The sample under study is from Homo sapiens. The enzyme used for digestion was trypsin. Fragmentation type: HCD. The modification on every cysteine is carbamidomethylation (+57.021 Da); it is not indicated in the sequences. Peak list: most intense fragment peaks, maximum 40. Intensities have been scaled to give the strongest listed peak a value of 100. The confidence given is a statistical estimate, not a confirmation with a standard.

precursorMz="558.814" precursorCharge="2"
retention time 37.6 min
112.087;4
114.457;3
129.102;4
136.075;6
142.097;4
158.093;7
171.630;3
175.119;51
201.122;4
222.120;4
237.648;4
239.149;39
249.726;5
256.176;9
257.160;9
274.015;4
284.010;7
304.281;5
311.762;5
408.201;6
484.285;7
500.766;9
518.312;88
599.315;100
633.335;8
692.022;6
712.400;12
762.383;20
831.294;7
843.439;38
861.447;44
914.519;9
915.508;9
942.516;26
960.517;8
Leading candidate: VRVEDIMVR
Probability: 0.99
Formula: C47H85N15O14S; Calculated mass: 1115.6121 Da; Organism: Homo sapiens; Measured neutral mass: 1115.613 Da; Order not shown by the fragments: V1-R2
Explained peaks: Imm-R-NH3 = 112.087 | y1-NH3 = 158.093 | y1 = 175.119 | b2-NH3 = 239.149 | b2 = 256.176 | y2-NH3 = 257.160 | b4 = 484.285 | y8-NH3²⁺ = 500.766 | y4 = 518.312 | b5 = 599.315 | y5 = 633.335 | b6 = 712.400 | y6 = 762.383 | b7 = 843.439 | y7 = 861.447 | a8 = 914.519 | b8 = 942.516